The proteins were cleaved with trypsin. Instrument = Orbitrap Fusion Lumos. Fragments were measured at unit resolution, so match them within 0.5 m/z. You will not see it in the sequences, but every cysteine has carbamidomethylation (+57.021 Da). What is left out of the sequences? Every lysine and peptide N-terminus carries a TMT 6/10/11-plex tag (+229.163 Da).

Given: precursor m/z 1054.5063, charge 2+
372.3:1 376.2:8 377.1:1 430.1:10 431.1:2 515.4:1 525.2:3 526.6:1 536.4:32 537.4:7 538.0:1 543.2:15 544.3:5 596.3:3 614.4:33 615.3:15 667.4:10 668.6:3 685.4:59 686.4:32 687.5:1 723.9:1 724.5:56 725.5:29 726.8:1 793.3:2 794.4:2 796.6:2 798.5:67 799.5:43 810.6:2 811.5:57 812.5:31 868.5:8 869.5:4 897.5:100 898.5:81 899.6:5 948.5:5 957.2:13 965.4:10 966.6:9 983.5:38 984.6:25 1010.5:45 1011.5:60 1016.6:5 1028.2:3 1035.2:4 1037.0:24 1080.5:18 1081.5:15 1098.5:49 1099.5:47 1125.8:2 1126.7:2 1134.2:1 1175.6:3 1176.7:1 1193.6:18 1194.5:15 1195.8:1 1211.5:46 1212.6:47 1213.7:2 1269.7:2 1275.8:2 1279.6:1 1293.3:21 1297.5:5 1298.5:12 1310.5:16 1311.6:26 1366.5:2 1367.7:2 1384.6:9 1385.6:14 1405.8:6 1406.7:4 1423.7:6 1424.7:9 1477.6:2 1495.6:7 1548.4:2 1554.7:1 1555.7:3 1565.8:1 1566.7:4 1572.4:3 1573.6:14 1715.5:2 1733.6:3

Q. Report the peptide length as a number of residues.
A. It contains 13 residues.

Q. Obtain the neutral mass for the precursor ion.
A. 2106.998 Da, where the mass equals 2 times (m/z − 1.00728).

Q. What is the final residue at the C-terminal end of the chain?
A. K = lysine.

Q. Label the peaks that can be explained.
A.
y(1): 376.2
y(1) M+1: 377.1
y(3)-H2O: 596.3
y(3): 614.4
y(3) M+1: 615.3
b(3)-NH3: 667.4
b(3)-NH3 M+1: 668.6
b(4): 798.5
b(4) M+1: 799.5
b(5): 897.5
b(6): 1010.5
y(7)-H2O: 1080.5
y(7)-H2O M+1: 1081.5
y(7): 1098.5
y(8)-H2O: 1193.6
y(8)-H2O M+1: 1194.5
y(8): 1211.5
y(9)-H3PO4: 1212.6
y(9)-H3PO4 M+1: 1213.7
y(9): 1310.5
y(11)-H3PO4: 1423.7
y(10): 1424.7

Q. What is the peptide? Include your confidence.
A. Y[Phospho]NPNVLPVQCT[Phospho]GK
Posterior probability: 95%

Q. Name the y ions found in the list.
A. y1, y3, y7, y8, y9 and y10.

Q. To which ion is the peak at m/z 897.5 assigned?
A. The m/z 897.5 peak is b(5), meaning the first 5 residues (YNPNV), charge 1+.